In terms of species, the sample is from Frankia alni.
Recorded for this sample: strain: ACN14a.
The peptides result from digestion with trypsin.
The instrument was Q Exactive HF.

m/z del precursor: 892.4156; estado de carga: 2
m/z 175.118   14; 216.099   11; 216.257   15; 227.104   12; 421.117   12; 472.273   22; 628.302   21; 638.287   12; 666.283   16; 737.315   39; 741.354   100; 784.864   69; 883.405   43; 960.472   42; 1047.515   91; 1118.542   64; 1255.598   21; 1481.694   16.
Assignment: SQSPEHASSEQGEALAR
Assignment confidence: 0.90
Modified residues: none
Error: +1.9 ppm
Share of listed intensity explained: 92%
Organism: Frankia alni
Observed mass: 1782.817 Da
Order not shown by the fragments: S1-Q2, P4-E5, S9-A16
Matched peaks:
175.118 y1
960.472 y9
1047.515 y10
1118.542 y11
1255.598 y12
628.302 y12++
1481.694 y14
741.354 y14++
784.864 y15++
216.099 b2
666.283 b6
737.315 b7
638.287 a6
883.405 p-H2O++
227.104 internal PE